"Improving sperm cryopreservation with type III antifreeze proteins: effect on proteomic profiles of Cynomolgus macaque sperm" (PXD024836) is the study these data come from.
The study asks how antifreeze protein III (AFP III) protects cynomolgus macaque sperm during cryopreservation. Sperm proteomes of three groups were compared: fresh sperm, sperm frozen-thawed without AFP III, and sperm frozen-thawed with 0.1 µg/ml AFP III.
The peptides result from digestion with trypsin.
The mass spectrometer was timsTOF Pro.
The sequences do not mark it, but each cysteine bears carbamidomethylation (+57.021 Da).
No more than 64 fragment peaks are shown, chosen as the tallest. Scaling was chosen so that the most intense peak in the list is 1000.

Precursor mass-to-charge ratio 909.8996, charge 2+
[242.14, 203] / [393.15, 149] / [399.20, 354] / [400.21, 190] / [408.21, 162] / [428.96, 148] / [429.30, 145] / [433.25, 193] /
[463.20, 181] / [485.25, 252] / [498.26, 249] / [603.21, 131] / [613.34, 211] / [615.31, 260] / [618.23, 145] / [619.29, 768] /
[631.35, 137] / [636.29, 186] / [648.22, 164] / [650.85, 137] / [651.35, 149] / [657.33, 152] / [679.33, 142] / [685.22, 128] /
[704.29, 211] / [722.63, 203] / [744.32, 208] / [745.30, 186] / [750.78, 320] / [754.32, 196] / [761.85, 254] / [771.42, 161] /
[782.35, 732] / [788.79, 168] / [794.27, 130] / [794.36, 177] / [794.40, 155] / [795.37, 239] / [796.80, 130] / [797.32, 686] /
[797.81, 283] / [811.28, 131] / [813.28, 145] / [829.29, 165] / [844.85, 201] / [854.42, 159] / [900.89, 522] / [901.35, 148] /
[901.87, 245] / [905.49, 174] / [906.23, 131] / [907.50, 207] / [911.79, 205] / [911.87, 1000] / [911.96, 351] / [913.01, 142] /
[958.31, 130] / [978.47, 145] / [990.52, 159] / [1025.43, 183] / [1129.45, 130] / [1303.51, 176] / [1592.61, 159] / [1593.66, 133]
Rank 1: LISW[+15.9949]YDNEYGYSHR (outside chance)
Measured neutral mass: 1817.785 Da
Peak annotations: y3 (399.20), y5 (619.29), y6 (782.35), y8 (1025.43), y10 (1303.51), y12 (1592.61), y12++ (796.80), b5 (679.33), b6 (794.36), y13-NH3++ (844.85), b4-H2O (498.26), parent-H2O++ (900.89)